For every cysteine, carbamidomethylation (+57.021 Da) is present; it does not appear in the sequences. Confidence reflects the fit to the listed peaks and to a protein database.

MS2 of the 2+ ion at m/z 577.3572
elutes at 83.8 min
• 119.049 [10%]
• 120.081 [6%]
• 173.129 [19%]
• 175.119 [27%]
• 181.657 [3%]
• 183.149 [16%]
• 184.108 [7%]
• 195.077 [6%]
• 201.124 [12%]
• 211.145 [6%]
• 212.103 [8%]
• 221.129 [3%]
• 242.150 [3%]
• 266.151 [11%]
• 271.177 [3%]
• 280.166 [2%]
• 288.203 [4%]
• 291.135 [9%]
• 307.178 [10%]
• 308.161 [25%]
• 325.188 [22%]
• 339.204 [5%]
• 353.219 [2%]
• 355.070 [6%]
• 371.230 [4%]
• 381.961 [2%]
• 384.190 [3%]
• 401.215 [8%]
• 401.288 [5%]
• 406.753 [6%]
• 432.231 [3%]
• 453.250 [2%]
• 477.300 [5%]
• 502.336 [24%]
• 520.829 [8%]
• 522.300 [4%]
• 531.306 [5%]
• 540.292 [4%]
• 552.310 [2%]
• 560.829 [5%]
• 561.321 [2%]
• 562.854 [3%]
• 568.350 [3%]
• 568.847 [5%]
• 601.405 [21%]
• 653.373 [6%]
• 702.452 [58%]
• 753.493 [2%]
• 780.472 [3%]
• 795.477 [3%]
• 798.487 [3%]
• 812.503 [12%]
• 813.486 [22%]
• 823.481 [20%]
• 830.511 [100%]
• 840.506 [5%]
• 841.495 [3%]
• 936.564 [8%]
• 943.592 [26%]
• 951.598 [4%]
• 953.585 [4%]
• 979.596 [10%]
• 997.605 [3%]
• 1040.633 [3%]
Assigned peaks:
* 173.129 = a(2)
* 175.119 = y(1)
* 201.124 = b(2)
* 353.219 = b(4)-H2O
* 371.230 = b(4)
* 384.190 = y(3)-NH3
* 401.215 = y(3)
* 477.300 = y(8) 2+
* 540.292 = y(4)-NH3
* 568.350 = precursor-H2O 2+
* 568.847 = precursor-NH3 2+
* 653.373 = y(5)-NH3
* 753.493 = b(7)
* 823.481 = y(7)-NH3
* 840.506 = y(7)
* 936.564 = y(8)-NH3
* 951.598 = a(9)
* 953.585 = y(8)
* 979.596 = b(9)
Assignment: SLIGLLRPER
Estimated probability: 99%
Molecular formula: C51H92N16O14
Precursor error: +1.7 ppm
Matched intensity: 24%
Cleavages seen: 5 of 9
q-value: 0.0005
From protein: Probable ribonucleotide transport ATP-binding protein mkl (mkl, P9WQL5)
Residues: 72-81
Taxon: Mycobacterium tuberculosis
Neutral mass: 1152.700 Da
Order not shown by the fragments: S1-L2, L5-R7, P8-E9
Probably mixed in: NPIQTVTLLR, charge 2, m/z 577.85; its peaks: b(2) 212.103, y(2) 288.203, b(3) 325.188, y(3) 401.288, y(4) 502.336, y(5) 601.405, y(6) 702.452, y(7) 830.511, y(8) 943.592

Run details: The sample was obtained from Mycobacterium tuberculosis H37Rv. The sample was digested using trypsin. Run on Orbitrap Eclipse.